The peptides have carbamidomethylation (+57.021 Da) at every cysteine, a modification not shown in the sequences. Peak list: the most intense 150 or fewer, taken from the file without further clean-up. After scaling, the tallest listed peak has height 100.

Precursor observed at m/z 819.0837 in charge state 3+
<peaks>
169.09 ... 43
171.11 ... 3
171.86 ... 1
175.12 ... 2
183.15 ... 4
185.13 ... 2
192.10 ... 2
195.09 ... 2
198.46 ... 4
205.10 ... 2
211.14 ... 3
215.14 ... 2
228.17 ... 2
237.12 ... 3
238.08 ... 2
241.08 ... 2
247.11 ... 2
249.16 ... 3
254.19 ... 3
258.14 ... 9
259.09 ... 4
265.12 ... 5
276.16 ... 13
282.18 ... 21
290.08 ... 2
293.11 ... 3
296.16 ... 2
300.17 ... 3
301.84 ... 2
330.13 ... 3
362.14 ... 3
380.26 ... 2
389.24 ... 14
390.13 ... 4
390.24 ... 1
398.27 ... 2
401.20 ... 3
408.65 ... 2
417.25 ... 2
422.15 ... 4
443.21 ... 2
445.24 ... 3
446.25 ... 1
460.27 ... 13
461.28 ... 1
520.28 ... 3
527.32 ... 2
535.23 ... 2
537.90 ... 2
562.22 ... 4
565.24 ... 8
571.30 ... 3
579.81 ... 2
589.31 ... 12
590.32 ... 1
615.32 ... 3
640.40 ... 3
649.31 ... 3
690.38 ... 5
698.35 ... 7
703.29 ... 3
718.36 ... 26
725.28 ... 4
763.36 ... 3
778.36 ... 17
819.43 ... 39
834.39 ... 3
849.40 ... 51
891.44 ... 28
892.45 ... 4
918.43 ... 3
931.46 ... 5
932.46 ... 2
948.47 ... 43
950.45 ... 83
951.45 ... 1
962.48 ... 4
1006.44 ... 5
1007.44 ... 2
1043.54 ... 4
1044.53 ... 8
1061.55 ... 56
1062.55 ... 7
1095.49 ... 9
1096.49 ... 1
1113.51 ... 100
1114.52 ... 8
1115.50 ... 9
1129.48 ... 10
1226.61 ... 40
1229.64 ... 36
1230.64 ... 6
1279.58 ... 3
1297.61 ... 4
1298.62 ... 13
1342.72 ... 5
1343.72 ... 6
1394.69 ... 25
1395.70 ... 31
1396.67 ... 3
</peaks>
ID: AVKVEYEELPAIYTMEEAIEK (confidence 99%)
PTMs: none; Formula: C111H175N23O37S; Precursor error: +2.1 ppm; Matched intensity: 69%; Cleavages seen: 16 of 20; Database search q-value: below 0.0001; Precursor neutral mass: 2454.229 Da
Identified fragments:
- b2, 171.11
- int. LP-28, 183.15
- int. AI, 185.13
- int. LP, 211.14
- int. VK, 228.17
- int. YT-28, 237.12
- int. EE-18, 241.08
- int. YT-18, 247.11
- y2-18, 258.14
- int. EE, 259.09
- int. YT, 265.12
- y2, 276.16
- b3-17, 282.18
- int. EY, 293.11
- int. EEA, 330.13
- int. TME, 362.14
- b4-18, 380.26
- y3, 389.24
- int. MEE, 390.13
- y3 isotope, 390.24
- b4, 398.27
- int. EYE, 422.15
- int. EEAI, 443.21
- int. PAIY, 445.24
- int. PAIY isotope, 446.25
- y4, 460.27
- int. KVEY, 520.28
- b5, 527.32
- y5-18, 571.30
- b10^2, 579.81
- y5, 589.31
- y5 isotope, 590.32
- b11^2, 615.32
- y11^2, 649.31
- b6, 690.38
- y6, 718.36
- y7, 849.40
- b8, 948.47
- y8, 950.45
- y8 isotope, 951.45
- b9-18, 1043.54
- b9-17, 1044.53
- b9, 1061.55
- b9 isotope, 1062.55
- y9-18, 1095.49
- y9-18 isotope, 1096.49
- y9, 1113.51
- y9 isotope, 1114.52
- y10, 1226.61
- b11, 1229.64
- b11 isotope, 1230.64
- b12, 1342.72
- b12 isotope, 1343.72
- y12, 1394.69

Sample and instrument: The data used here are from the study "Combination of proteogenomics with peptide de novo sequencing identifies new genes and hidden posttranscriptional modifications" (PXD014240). The sample analysed here came from Sordaria macrospora. The sample: strain: R19027 (wild type); genotype: wild type; genome: PRJNA391581; material: mycelium; time: 7 days; medium: BMM liquid medium; method: trypsin digestion, pH 8. Digested with trypsin.